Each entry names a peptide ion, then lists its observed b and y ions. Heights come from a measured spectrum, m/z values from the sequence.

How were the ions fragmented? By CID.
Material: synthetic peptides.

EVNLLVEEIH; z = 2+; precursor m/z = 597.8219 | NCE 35
```
229.12:40 b2
269.16:30 y2
313.66:30 y5 2+
343.16:90 b3
398.20:140 y3
426.74:20 y7 2+
456.25:160 b4
483.77:50 y8 2+
527.25:770 y4
533.30:20 y9 2+
569.33:300 b5
626.31:1000 y5
668.40:150 b6
739.40:720 y6
797.44:50 b7
852.48:80 y7
926.48:20 b8
966.53:190 y8
1039.57:30 b9
```

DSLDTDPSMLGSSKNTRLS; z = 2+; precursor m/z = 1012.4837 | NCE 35
```
316.15:10 b3
431.18:30 b4
476.28:40 y4
532.22:50 b5
590.33:80 y5
597.32:30 y11 2+
647.25:70 b6
689.36:1000 y13 2+
718.42:40 y6
746.87:40 y14 2+
797.40:230 y15 2+
805.45:70 y7
831.34:30 b8
854.91:70 y16 2+
892.48:70 y8
903.42:70 b17 2+
911.45:30 y17 2+
949.51:320 y9
954.97:400 y18 2+
959.96:200 b18 2+
962.38:50 b9
1062.59:150 y10
1075.46:60 b10
1132.48:20 b11
1193.63:60 y11
1219.51:20 b12
1280.66:30 y12
1306.55:20 b13
1377.72:630 y13
1434.64:10 b14
1492.74:30 y14
```

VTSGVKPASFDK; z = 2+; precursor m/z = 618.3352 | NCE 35
```
201.12:40 b2
262.14:80 y2
345.18:80 b4
396.72:10 y7 2+
409.21:70 y3
444.25:140 b5
474.76:90 y9 2+
496.24:70 y4
518.28:1000 y10 2+
545.28:10 b11 2+
567.28:30 y5
568.80:600 y11 2+
572.34:40 b6
664.33:610 y6
740.43:20 b8
792.43:350 y7
827.46:30 b9
891.49:70 y8
948.51:110 y9
974.53:100 b10
1035.55:380 y10
1089.56:310 b11
1136.59:20 y11
```

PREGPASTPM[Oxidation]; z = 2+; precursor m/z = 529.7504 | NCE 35
```
166.05:70 y1
254.16:60 b2
263.11:1000 y2
364.15:150 y3
383.20:20 b3
440.23:30 b4
447.23:60 b9 2+
451.19:20 y4
608.32:370 b6
619.28:30 y6
676.30:10 y7
695.35:170 b7
796.39:890 b8
805.34:30 y8
```

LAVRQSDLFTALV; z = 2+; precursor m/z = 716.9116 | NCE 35
```
231.17:30 y2
403.26:30 y4
550.32:30 y5
566.31:50 b10 2+
568.36:20 b5
601.83:680 b11 2+
655.39:20 b6
658.37:1000 b12 2+
660.37:50 y12 2+
663.41:20 y6
770.42:20 b7
883.50:60 b8
1030.57:100 b9
1131.62:60 b10
1202.65:140 b11
```

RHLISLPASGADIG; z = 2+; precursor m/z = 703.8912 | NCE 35
```
294.17:10 b2
407.25:30 b3
432.21:20 y5
444.77:10 b8 2+
488.29:20 b9 2+
516.80:20 b10 2+
519.24:30 y6
520.34:120 b4
552.32:60 b11 2+
590.28:20 y7
607.37:40 b5
609.83:1000 b12 2+
666.38:650 b13 2+
687.33:270 y8
720.45:440 b6
800.41:30 y9
817.50:10 b7
887.45:40 y10
888.54:120 b8
975.57:50 b9
1000.53:20 y11
1032.59:20 b10
1103.63:40 b11
1218.66:60 b12
```